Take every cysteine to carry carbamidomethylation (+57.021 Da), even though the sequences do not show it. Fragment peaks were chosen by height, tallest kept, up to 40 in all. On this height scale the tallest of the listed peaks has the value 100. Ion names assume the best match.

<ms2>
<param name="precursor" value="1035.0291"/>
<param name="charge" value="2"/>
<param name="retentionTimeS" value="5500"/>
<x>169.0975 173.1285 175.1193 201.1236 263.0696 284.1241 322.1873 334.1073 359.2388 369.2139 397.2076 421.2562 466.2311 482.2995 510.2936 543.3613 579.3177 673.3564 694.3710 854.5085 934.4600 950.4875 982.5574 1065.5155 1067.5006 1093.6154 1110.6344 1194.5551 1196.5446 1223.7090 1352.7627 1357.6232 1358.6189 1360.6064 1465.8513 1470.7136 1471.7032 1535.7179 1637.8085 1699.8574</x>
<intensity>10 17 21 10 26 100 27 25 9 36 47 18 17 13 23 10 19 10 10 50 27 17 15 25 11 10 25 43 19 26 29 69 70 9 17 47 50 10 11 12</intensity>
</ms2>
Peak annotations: y1 +R = 175.12 | y3 +AL = 359.24 | y5 +LA = 543.36 | y8 +PVD = 854.51 | y9 +Q = 982.56 | y10 +Q = 1110.63 | y11 +I = 1223.71 | y12 +E = 1352.76 | y13 +L = 1465.85 | y10-NH3 = 1093.62
Top hit: GCTGDLLEIQQPVDLAALR
Confidence in the match: 90%
Formula: C88H149N25O30S
Monoisotopic mass: 2068.0623 Da
Mass error: -9.0 ppm
Intensity explained: 20%
Protein match: 5-oxoprolinase (Oplah, Q8K010)
Organism: Mus musculus
Order taken from the database: G1-L6, P12-D14, L15-A16, A17-L18

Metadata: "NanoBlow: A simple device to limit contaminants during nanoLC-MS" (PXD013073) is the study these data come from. The sample was obtained from Mus musculus. Sample conditions: material: brain tryptic digest; dose: 100 ng peptide injected. The protease used was trypsin. Instrument: Q Exactive, HCD.